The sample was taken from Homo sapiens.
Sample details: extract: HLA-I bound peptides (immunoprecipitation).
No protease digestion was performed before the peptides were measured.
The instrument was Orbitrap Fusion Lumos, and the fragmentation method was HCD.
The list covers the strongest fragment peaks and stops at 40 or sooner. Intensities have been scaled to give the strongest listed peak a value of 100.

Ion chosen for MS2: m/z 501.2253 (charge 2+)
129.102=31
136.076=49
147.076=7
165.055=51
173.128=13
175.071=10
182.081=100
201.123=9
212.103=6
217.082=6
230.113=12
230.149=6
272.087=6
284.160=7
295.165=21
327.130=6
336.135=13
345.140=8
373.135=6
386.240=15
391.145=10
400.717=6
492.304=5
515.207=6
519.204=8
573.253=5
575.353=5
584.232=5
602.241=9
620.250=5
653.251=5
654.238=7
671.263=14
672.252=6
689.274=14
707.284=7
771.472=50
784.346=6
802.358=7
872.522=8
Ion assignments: 182.081: y1 +Y, 295.165: y2 +L, 175.071: b2 +SS, 391.145: b4 +DT, 519.204: b5 +Q, 620.250: b6 +T, 707.284: b7 +S, 272.087: b3-H2O, 373.135: b4-H2O, 602.241: b6-H2O, 689.274: b7-H2O, 802.358: b8-H2O, 147.076: a2, 173.128: internal-SL-CO, 201.123: internal-SL, 212.103: internal-TQ-H2O, 217.082: internal-DT, 230.113: internal-TQ, 327.130: internal-DTQ-H2O, 345.140: internal-DTQ, 136.076: immonium Y
Peptide call: SSDTQTSLY
ID confidence: 99%
Modified residues: none | Calculated monoisotopic mass: 1000.4349 Da | Precursor mass error: +1.1 ppm | Cleavages seen: 6 of 8 | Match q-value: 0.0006 | Source protein: Hydroxymethylglutaryl-CoA synthase, mitochondrial (HMGCS2, P54868) | Protein positions: 324-332 | Taxon: Homo sapiens | Neutral mass: 1000.436 Da | Order not shown by the fragments: D3-T4